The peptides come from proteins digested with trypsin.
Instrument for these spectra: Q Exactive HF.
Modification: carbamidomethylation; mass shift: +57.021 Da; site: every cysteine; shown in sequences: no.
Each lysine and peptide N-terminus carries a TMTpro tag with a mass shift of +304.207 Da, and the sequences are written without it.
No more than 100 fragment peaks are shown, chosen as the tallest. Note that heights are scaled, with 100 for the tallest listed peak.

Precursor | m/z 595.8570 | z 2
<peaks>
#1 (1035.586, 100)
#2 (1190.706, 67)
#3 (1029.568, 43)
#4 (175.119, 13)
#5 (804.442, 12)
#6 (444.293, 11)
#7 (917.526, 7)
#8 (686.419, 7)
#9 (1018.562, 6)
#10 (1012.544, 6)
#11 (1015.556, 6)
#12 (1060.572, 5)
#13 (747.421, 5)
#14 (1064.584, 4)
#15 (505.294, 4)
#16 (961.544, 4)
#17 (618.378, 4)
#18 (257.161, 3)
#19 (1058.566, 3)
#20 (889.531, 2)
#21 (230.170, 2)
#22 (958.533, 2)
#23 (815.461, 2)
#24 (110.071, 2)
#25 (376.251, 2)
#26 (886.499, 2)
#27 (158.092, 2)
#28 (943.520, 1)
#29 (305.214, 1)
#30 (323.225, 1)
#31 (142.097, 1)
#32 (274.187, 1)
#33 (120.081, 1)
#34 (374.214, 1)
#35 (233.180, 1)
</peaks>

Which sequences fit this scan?
AELEGLVR
ID confidence: secure, 99%

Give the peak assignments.
175.119  y1
274.187  y2
444.293  y4
686.419  y6
815.461  y7
376.251  b1
505.294  b2
618.378  b3
747.421  b4
804.442  b5
917.526  b6
158.092  y1-NH3
257.161  y2-NH3
889.531  a6
1190.706  precursor
305.214  whole tag

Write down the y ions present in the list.
y1, y2, y4, y6 and y7.

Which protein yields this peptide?
Vesicle-fusing ATPase (Nsf, Q9QUL6), residues 439 to 446 (other genes whose proteins hold it: 1).

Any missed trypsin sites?
No missed cleavages.